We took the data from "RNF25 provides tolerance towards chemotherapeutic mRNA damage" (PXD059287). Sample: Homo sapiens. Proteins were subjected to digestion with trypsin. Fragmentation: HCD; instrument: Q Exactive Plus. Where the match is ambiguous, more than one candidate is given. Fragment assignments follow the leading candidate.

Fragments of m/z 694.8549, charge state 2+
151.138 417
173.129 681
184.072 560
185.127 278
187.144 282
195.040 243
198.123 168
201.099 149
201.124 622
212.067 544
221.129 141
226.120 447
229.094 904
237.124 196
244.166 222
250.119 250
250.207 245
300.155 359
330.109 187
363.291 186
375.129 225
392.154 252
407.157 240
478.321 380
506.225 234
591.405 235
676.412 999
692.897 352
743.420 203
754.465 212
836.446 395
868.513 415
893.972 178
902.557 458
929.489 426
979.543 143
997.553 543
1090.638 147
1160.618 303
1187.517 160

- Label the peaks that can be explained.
  151.138 → y1
250.207 → y2
363.291 → y3
478.321 → y4
591.405 → y5
754.465 → y6
868.513 → y7
997.553 → y8
1160.618 → y9
229.094 → b2
392.154 → b3
979.543 → y8-H2O
212.067 → b2-NH3
375.129 → b3-NH3
201.099 → a2
407.157 → int. NYE
506.225 → int. NYID

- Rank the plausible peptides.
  {"NNYENYIDIVK[+4.0251]": "near certain"}

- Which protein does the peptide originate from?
  Polynucleotide 5'-hydroxyl-kinase NOL9 (NOL9, Q5SY16), residues 381 to 391.

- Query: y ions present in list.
  y1, y2, y3, y4, y5, y6, y7, y8 and y9.